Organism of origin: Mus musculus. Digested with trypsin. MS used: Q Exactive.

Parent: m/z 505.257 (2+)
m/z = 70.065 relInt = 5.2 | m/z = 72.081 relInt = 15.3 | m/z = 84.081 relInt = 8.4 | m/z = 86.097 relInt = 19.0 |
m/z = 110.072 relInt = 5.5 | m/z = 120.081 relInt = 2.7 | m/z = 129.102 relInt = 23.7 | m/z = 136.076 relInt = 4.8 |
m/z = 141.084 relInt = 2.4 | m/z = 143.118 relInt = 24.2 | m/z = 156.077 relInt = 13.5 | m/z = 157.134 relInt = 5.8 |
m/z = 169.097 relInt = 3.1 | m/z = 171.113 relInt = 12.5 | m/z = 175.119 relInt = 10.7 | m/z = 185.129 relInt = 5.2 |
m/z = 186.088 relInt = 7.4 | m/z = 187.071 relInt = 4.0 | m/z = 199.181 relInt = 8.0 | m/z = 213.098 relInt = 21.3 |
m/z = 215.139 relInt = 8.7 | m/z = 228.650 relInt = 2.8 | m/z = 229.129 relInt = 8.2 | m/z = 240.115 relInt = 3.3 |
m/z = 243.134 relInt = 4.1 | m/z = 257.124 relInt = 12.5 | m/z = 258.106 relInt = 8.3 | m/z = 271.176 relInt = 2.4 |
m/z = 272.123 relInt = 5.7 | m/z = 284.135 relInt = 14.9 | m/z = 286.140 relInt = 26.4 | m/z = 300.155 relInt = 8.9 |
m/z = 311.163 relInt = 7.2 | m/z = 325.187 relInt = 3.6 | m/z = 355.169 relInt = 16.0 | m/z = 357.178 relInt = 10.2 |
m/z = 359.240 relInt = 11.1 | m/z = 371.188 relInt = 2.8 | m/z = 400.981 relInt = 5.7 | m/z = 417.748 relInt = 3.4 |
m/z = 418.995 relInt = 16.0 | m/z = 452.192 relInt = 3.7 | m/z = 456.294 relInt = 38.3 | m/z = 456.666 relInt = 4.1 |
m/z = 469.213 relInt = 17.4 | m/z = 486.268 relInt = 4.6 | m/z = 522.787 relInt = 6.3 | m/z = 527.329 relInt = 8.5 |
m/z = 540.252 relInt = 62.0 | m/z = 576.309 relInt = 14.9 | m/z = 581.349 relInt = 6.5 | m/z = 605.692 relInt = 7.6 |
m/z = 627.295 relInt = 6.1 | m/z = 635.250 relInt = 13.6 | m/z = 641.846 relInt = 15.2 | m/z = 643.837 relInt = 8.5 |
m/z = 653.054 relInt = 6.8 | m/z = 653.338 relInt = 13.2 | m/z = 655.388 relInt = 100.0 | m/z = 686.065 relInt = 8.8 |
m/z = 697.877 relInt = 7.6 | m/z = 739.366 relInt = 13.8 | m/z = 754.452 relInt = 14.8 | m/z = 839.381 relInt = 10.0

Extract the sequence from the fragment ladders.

The precursor appears at m/z 505.257 with charge 2+; its neutral mass is 1008.499 Da.

y ions, from the C-terminus, starting at water plus a proton (19.018):
y1 156.077: +137.059 = H
y2 213.098: +57.021 = G
y3 284.135: +71.037 = A
y4 355.169: +71.034 = A
y5 469.213: +114.044 = N
y6 540.252: +71.039 = A
y7 653.338: +113.086 = L/I
From: last y ion; to: whole peptide (MH+); difference: 356.17 = residues not identified by this step

b series, read from the N-terminus, beginning at a proton (1.007):
b2 171.113: +170.106 = a gap that fits A + V, or G + L/I (order open)
b3 286.140: +115.027 = D
b4 357.178: +71.038 = A

Result: <170.106>DALANAAGH, incomplete where a mass is shown. Mass does not tell L from I, so L stands for either.

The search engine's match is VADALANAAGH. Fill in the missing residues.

170.106: VA, 170.106 by calculation
Total: 1008.499 Da calculated, 1008.499 Da from the precursor.

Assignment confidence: firm, 99%
Peak annotations: 156.077 -> y1, 213.098 -> y2, 284.135 -> y3, 355.169 -> y4, 469.213 -> y5, 540.252 -> y6, 653.338 -> y7, 171.113 -> b2, 286.140 -> b3, 357.178 -> b4, 452.192 -> y5-NH3, 143.118 -> a2, 257.124 -> int ANA, 258.106 -> int ADA, 300.155 -> int DAL, 72.081 -> Imm-V, 86.097 -> Imm-L/I, 110.072 -> Imm-H